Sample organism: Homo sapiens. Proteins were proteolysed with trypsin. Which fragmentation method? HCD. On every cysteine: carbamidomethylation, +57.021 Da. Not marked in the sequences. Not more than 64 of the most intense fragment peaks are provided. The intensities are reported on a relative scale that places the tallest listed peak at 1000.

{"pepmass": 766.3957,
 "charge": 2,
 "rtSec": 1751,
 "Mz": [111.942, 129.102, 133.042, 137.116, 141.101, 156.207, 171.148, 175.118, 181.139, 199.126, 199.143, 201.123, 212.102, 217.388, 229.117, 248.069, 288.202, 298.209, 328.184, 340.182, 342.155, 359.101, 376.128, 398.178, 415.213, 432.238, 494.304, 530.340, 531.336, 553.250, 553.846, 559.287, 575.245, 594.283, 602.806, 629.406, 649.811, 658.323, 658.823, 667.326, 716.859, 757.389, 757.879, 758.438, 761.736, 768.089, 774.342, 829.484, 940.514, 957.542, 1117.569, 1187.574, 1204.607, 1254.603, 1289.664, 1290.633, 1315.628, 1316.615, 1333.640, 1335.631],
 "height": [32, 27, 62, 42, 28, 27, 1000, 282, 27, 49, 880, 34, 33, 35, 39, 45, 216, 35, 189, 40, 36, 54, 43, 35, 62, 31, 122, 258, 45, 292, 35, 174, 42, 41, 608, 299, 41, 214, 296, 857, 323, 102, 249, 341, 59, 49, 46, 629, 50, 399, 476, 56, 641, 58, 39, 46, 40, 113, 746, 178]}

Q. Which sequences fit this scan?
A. {"VVESCQAEVNKLR": "secure, 99%"}

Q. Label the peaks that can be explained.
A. 171.148 [a2]; 199.143 [b2]; 667.326 [y11++]; 1333.640 [y11]; 1204.607 [y10]; 829.484 [y7]; 602.806 [y10++]; 1117.569 [y9]; 957.542 [y8]; 716.859 [y12++]; 629.406 [y5]; 658.823 [y11-H2O++ M+1]; 175.118 [y1]; 530.340 [y4]; 757.879 [prec-NH3++]; 288.202 [y2]; 658.323 [y11-H2O++]; 328.184 [b3]; 559.287 [y9++]; 1316.615 [y11-NH3]; 757.389 [prec-H2O++]; 133.042 [imm(C(cam))]; 415.213 [b4]; 1187.574 [y10-NH3]; 940.514 [y8-NH3]; 774.342 [b7]; 248.069 [internal-SC]; 376.128 [internal-SCQ]; 575.245 [b5]; 1315.628 [y11-H2O]; 229.117 [internal-VE]; 201.123 [internal-VE-CO]

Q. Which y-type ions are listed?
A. y1, y2, y4, y5, y7, y8, y9, y10, y11 and y12.

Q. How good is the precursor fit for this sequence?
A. That is an error of -3.6 ppm, since the calculated m/z is 766.3985.

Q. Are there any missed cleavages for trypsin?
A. 1: after K11.